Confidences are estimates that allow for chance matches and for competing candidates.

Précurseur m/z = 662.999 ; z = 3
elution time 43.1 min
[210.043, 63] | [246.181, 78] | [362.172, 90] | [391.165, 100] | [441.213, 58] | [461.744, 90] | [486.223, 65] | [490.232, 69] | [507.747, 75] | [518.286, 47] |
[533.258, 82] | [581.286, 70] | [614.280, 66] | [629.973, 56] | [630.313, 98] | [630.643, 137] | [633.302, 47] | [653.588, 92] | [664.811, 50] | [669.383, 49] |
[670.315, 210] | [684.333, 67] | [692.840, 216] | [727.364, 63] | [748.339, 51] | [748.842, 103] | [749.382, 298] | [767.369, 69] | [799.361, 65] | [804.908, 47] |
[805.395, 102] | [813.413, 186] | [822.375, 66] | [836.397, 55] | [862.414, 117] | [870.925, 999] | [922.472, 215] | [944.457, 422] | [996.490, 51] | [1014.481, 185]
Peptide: VFDQIEQISKEHGDDVK
Certainty: secure
Theoretical neutral mass: 1985.9694 Da | Intensity explained: 70% | Bonds covered: 10 of 16 | Precursor neutral mass: 1985.975 Da | Residues whose order the peaks leave open: E6-I8, S9-K10, G13-D15, V16-K17
Identified fragments: 246.181 -> y2 | 362.172 -> b3 | 391.165 -> int(FDQ) | 486.223 -> int(DQIE) | 490.232 -> b4 | 507.747 -> y9 2+ | 533.258 -> y5 | 629.973 -> y16 3+ | 630.313 -> y16 3+ isotope | 630.643 -> y16 3+ 2nd isotope | 670.315 -> y6 | 684.333 -> y12-NH3 2+ | 692.840 -> y12 2+ | 749.382 -> y13 2+ | 799.361 -> y7 | 804.908 -> y14-NH3 2+ | 813.413 -> y14 2+ | 870.925 -> y15 2+ | 944.457 -> y16 2+ | 1014.481 -> y9

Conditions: The sample was sourced from Adineta vaga. The sample: material: whole animal soluble protein extract. Digest: trypsin. Acquired on timsTOF Pro.